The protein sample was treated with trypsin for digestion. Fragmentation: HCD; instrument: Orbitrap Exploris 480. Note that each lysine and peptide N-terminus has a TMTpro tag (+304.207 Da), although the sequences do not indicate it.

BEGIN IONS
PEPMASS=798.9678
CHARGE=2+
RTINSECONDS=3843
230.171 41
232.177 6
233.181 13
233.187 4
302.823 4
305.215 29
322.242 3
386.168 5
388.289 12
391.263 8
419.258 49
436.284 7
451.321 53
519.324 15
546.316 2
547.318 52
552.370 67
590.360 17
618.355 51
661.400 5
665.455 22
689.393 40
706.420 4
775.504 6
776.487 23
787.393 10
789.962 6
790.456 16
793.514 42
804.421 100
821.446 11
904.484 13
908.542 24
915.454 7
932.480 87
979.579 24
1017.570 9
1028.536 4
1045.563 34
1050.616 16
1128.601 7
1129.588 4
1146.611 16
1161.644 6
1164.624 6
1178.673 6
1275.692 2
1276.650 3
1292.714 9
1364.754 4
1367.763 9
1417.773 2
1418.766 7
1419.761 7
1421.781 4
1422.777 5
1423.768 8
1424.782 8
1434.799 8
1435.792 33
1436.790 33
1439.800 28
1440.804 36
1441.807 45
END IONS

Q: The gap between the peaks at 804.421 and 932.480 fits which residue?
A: gap=128.059; residue=glutamine (Q); residue mass=128.059

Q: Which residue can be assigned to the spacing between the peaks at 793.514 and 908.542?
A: The gap comes to 115.028. The residue that fits is aspartate (D), residue mass 115.027.

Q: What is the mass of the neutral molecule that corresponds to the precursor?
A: It is 1595.921 Da, since (m/z − 1.00728) × 2 gives that value.

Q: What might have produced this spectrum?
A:
1) NQAADQITK | high

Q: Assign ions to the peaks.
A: [(305.215, "intact tag"), (386.168, "internal QAAD"), (391.263, "a1"), (419.258, "b1"), (451.321, "y1"), (519.324, "a2"), (547.318, "b2"), (552.370, "y2"), (590.360, "a3"), (618.355, "b3"), (661.400, "a4"), (665.455, "y3"), (689.393, "b4"), (775.504, "y4-H2O"), (776.487, "y4-NH3"), (787.393, "b5-NH3"), (789.962, "p-H2O^2+"), (790.456, "p-NH3^2+"), (793.514, "y4"), (804.421, "b5"), (904.484, "a6"), (908.542, "y5"), (915.454, "b6-NH3"), (932.480, "b6"), (979.579, "y6"), (1017.570, "a7"), (1028.536, "b7-NH3"), (1045.563, "b7"), (1050.616, "y7"), (1128.601, "b8-H2O"), (1129.588, "b8-NH3"), (1146.611, "b8"), (1161.644, "y8-NH3"), (1178.673, "y8")]

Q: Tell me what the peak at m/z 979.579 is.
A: The peak at m/z 979.579 comes from y6, that is, the last 6 residues (ADQITK), charge 1+.